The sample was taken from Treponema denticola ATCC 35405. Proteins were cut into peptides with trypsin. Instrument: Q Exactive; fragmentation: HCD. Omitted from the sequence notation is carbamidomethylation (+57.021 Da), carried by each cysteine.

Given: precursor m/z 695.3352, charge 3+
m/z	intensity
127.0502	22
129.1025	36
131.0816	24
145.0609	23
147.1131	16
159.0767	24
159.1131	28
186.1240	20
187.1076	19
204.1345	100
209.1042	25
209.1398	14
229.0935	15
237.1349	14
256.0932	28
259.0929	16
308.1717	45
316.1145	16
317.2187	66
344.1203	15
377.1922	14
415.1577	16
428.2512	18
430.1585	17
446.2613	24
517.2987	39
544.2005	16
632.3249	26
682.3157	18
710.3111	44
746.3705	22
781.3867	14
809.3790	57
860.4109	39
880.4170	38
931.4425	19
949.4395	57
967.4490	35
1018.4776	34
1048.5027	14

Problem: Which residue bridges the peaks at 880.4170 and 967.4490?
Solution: The gap comes to 87.0320. The residue that fits is serine (S), residue mass 87.0320.

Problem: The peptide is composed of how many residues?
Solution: 21 amino acid residues.

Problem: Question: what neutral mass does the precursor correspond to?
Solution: The neutral mass is 2082.984 Da, from (m/z − 1.00728) × 3.

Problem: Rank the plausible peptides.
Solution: GSEEVAHVASVSANNDAEIGK
Reliability: very strong, 99%
Next best: none

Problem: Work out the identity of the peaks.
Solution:
204.13  y2
317.22  y3
809.38  b8
949.44  b10-H2O
308.17  internal VAH
710.31  b7
860.41  y8
517.30  y5
880.42  b9
129.10  y1-H2O
967.45  b10
1018.48  y10
256.09  b3-H2O
159.11  y3^2+
632.32  y6
209.10  internal AH
159.08  internal AS
446.26  y4
131.08  internal AS-CO
145.06  b2
127.05  b2-H2O
746.37  y7
186.12  y2-H2O
931.44  y9
187.11  y2-NH3
682.32  a7
428.25  y4-H2O
430.16  internal NDAE
415.16  internal ANND
316.11  internal DAE
147.11  y1
259.09  internal EE
229.09  internal NN
344.12  internal NND
209.14  internal HV-CO
781.39  a8
237.13  internal HV
1048.50  b11-H2O

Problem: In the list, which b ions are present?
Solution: b2, b7, b8, b9 and b10.

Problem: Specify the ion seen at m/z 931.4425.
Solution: The peak at m/z 931.4425 belongs to y9, i.e. the last 9 residues (ANNDAEIGK), charge 1+.

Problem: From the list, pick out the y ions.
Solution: y1, y2, y3, y4, y5, y6, y7, y8, y9 and y10.